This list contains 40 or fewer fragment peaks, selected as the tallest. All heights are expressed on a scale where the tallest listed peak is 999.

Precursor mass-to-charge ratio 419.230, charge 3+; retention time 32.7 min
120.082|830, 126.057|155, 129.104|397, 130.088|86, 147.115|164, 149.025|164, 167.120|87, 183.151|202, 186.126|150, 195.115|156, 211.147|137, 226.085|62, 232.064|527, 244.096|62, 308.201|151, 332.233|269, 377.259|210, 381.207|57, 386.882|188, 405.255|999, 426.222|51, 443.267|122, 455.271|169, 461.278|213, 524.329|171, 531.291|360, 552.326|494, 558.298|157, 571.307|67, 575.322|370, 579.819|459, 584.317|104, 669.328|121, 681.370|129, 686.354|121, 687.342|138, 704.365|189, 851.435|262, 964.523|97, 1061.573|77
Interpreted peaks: 147.115 (y1 +K), 332.233 (y3 +GK), 461.278 (y4 +E), 575.322 (y5 +N), 704.365 (y6 +E), 851.435 (y7 +F), 426.222 (y7^2), 964.523 (y8 +L), 1061.573 (y9 +P), 531.291 (y9^2), 579.819 (y10^2 +P), 386.882 (y10^3), 195.115 (b2 +PP), 405.255 (b4 +PL), 552.326 (b5 +F), 681.370 (b6 +E), 129.104 (y1-H2O), 130.088 (y1-NH3), 443.267 (y4-H2O), 558.298 (y5-NH3), 686.354 (y6-H2O), 687.342 (y6-NH3), 571.307 (y10-NH3^2), 167.120 (a2), 377.259 (a4), 524.329 (a5), 183.151 (int. PL-CO), 186.126 (int. GK), 211.147 (int. PL), 226.085 (int. EN-H2O), 244.096 (int. EN), 308.201 (int. PPL), 455.271 (int. PPLF), 584.317 (int. PPLFE), 120.082 (imm F)
Peptide call: PPPLFENEGKK
Match confidence: 99%
Modifications: none; Molecular formula: C58H90N14O17; Monoisotopic mass: 1254.6608 Da; Matched intensity: 89%; Bond coverage: 9 of 10; Neutral mass: 1254.668 Da; Order taken from the database: G9-K10

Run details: Sample organism: Homo sapiens. Fragmentation mode: HCD.